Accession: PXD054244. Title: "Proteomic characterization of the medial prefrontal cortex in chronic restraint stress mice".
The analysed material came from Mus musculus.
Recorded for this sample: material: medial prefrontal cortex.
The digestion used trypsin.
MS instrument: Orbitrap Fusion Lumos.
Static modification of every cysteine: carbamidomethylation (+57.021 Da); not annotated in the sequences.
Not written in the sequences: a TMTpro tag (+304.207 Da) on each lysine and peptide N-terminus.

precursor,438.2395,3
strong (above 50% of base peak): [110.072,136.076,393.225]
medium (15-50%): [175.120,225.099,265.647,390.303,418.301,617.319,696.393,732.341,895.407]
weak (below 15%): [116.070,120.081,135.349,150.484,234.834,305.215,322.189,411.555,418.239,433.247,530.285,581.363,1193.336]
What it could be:
#1 LYDSHAFR - 99%
Modifications: only the fixed ones
Chemical formula: C54[13C]7H90N14[15N]2O16
Theoretical neutral mass: 1311.6896 Da
Precursor error: +5.4 ppm
Matched intensity: 88%
Protein: Solute carrier organic anion transporter family member 1C1 (Slco1c1, Q9ERB5)
Protein positions: 635-642
Observed mass: 1311.697 Da
Residues the ladder does not order: none
Peaks accounted for: 175.120 is y1 | 322.189 is y2 | 393.225 is y3 | 530.285 is y4 | 265.647 is y4++ | 617.319 is y5 | 732.341 is y6 | 895.407 is y7 | 418.301 is b1 | 581.363 is b2 | 696.393 is b3 | 390.303 is a1 | 225.099 is internal SH | 110.072 is Imm-H | 120.081 is Imm-F | 136.076 is Imm-Y | 305.215 is whole tag